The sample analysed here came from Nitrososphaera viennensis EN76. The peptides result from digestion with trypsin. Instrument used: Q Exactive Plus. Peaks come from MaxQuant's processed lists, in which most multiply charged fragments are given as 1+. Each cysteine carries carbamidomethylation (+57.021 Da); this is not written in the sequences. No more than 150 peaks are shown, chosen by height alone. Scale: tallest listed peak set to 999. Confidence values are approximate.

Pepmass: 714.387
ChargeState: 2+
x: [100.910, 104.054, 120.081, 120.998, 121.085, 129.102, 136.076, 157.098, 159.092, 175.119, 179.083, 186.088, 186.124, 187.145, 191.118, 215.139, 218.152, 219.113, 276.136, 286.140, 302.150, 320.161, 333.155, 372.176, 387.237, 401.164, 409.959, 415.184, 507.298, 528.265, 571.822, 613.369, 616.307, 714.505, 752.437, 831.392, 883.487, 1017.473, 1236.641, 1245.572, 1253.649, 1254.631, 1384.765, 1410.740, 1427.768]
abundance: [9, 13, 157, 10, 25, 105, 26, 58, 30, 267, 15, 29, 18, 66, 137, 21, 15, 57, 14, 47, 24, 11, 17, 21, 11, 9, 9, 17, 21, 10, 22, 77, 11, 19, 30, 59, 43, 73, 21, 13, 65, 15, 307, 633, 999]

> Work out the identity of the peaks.
175.12 → y1 +R
613.37 → y5
507.30 → y8^2 +LMR
571.82 → y9^2 +E
157.10 → b1 +[+43.0058]-L
286.14 → b2 +E
415.18 → b3 +E
528.27 → b4 +L
1253.65 → b10
752.44 → y6-NH3
883.49 → y7-NH3
1236.64 → b10-NH3
129.10 → a1
1427.77 → precursor
372.18 → int EEL
104.05 → immonium M

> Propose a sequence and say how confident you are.
1. [+43.0058]-LEELMRPIVER | 0.90

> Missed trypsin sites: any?
Zero missed sites.

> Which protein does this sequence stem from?
Chaperone protein DnaK (dnaK, A0A060HMF2), residues 282 to 292.

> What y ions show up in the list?
y1, y5, y8 and y9.